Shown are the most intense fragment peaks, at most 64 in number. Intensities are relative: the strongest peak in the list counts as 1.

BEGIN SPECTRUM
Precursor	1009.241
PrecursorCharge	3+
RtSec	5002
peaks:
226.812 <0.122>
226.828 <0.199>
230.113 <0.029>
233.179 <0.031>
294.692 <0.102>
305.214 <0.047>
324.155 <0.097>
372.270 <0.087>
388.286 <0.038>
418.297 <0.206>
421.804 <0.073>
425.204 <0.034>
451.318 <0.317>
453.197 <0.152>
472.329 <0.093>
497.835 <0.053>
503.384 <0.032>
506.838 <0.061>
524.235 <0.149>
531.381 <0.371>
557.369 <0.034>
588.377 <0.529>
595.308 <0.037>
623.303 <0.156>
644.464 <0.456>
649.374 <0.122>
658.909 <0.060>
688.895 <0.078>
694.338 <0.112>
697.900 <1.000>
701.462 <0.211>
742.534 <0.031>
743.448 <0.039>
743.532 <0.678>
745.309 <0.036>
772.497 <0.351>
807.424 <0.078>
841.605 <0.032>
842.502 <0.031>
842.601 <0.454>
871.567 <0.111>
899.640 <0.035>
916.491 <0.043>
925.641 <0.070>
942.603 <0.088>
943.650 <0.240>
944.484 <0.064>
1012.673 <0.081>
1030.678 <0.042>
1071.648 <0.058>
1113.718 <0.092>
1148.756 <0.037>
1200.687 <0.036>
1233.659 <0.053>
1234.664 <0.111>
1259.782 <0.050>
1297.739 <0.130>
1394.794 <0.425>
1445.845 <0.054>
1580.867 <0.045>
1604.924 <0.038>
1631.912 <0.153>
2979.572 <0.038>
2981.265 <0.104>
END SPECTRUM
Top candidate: (tmtpro)-LLIVVTSTQGEGEPPEEAVALHK(tmtpro)
ID confidence: 0.99
Modified residues: a TMTpro tag on the N-terminus and a TMTpro tag on K23
Fragment annotation: 230.113: internal-TQ | 294.692: y2++ | 305.214: cleaved tag | 324.155: internal-EPP | 418.297: b1 | 451.318: y1 | 453.197: internal-EPPE | 503.384: a2 | 524.235: internal-PPEEA | 531.381: b2 | 588.377: y2 | 623.303: internal-PPEEAV | 644.464: b3 | 649.374: y9++ | 688.895: y10-H2O++ | 697.900: y10++ | 701.462: y3 | 743.532: b4 | 772.497: y4 | 842.601: b5 | 871.567: y5 | 925.641: b6-H2O | 942.603: y6 | 943.650: b6 | 1012.673: b7-H2O | 1030.678: b7 | 1071.648: y7 | 1113.718: b8-H2O | 1200.687: y8 | 1259.782: b9 | 1297.739: y9 | 1394.794: y10 | 1445.845: b11 | 1580.867: y12 | 1631.912: b13

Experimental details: The enzyme used for digestion was trypsin. The mass spectrometer used for acquisition was Orbitrap Fusion Lumos.